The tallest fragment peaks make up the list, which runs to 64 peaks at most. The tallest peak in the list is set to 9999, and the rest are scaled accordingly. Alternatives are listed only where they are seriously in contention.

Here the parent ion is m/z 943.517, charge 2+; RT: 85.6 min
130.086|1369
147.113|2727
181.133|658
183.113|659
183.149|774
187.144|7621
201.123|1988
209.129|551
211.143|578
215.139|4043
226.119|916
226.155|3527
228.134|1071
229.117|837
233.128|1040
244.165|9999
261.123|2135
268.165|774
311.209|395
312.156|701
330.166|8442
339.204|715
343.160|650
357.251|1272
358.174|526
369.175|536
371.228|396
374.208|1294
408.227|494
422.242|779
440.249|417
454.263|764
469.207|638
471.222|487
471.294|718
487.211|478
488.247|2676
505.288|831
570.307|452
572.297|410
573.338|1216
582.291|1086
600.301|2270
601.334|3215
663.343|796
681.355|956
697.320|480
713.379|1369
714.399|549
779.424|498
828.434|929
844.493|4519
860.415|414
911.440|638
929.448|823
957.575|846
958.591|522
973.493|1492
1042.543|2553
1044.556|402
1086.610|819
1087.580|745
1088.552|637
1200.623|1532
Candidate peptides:
* TLDIGGDKELPYLNLPK | 0.99
Calculated mass: 1885.0197 Da | Bonds covered: 10 of 16 | Precursor neutral mass: 1885.019 Da | Order taken from the database: T1-L2, I4-K8, Y12-L13
Assigned peaks:
130.086|1369 (y1-NH3)
147.113|2727 (y1)
181.133|658 (n/a)
183.113|659 (n/a)
183.149|774 (int. LP-CO)
187.144|7621 (a2)
201.123|1988 (int. LD-CO)
209.129|551 (n/a)
211.143|578 (int. LP)
215.139|4043 (b2)
226.119|916 (n/a)
226.155|3527 (y2-H2O)
228.134|1071 (int. LN)
229.117|837 (int. LD)
233.128|1040 (int. PY-CO)
244.165|9999 (y2)
261.123|2135 (int. PY)
268.165|774 (n/a)
311.209|395 (n/a)
312.156|701 (b3-H2O)
330.166|8442 (b3)
339.204|715 (n/a)
343.160|650 (int. DIGG)
357.251|1272 (y3)
358.174|526 (int. GGDK)
369.175|536 (n/a)
371.228|396 (int. KEL)
374.208|1294 (int. LPY)
408.227|494 (n/a)
422.242|779 (n/a)
440.249|417 (n/a)
454.263|764 (y4-NH3)
469.207|638 (n/a)
471.222|487 (n/a)
471.294|718 (y4)
487.211|478 (n/a)
488.247|2676 (int. PYLN)
505.288|831 (n/a)
570.307|452 (b11^2+)
572.297|410 (n/a)
573.338|1216 (n/a)
582.291|1086 (n/a)
600.301|2270 (n/a)
601.334|3215 (int. PYLNL)
663.343|796 (n/a)
681.355|956 (n/a)
697.320|480 (n/a)
713.379|1369 (n/a)
714.399|549 (n/a)
779.424|498 (n/a)
828.434|929 (n/a)
844.493|4519 (y7)
860.415|414 (n/a)
911.440|638 (b9-H2O)
929.448|823 (b9)
957.575|846 (y8)
958.591|522 (n/a)
973.493|1492 (n/a)
1042.543|2553 (b10)
1044.556|402 (n/a)
1086.610|819 (y9)
1087.580|745 (n/a)
1088.552|637 (n/a)
1200.623|1532 (n/a)

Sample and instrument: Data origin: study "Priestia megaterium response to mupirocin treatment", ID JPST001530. Sample species: Priestia megaterium NBRC 15308 = ATCC 14581. Protein cleavage by trypsin. MS/MS acquired on Q Exactive.